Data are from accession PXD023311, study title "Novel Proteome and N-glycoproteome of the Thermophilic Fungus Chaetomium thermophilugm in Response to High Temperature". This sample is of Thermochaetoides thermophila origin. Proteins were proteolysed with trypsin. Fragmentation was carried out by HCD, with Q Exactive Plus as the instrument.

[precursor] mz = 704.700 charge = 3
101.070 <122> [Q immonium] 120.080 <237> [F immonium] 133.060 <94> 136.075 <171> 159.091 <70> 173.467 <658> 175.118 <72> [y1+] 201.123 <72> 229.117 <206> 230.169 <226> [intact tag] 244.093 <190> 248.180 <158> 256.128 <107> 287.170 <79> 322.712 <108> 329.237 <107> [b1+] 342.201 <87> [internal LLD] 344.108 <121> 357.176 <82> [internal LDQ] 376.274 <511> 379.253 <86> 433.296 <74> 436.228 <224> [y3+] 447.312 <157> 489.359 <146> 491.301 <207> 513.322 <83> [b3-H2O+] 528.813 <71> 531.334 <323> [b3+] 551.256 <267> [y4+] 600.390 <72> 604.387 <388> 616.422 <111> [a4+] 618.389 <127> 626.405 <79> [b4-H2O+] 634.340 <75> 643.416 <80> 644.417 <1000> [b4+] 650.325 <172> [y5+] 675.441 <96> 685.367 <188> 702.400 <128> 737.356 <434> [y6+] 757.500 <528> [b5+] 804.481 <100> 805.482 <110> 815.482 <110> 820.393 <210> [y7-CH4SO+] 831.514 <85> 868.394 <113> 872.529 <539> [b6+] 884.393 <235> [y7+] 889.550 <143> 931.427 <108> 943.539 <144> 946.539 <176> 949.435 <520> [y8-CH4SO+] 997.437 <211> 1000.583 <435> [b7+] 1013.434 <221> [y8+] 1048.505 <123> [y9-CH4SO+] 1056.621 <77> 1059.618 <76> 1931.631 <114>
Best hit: [+229.1629]-VTTLLDQVEM[+15.9949]SVDNFR
Estimated confidence: secure
Modified residues: a TMT 6/10/11-plex tag on the N-terminus and oxidation on M10
Calculated monoisotopic mass: 2111.0772 Da
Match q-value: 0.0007
Protein: Putative cell fusion protein (CTHT_0014600, G0S1S1)
Location: 1349-1364
Precursor neutral mass: 2111.078 Da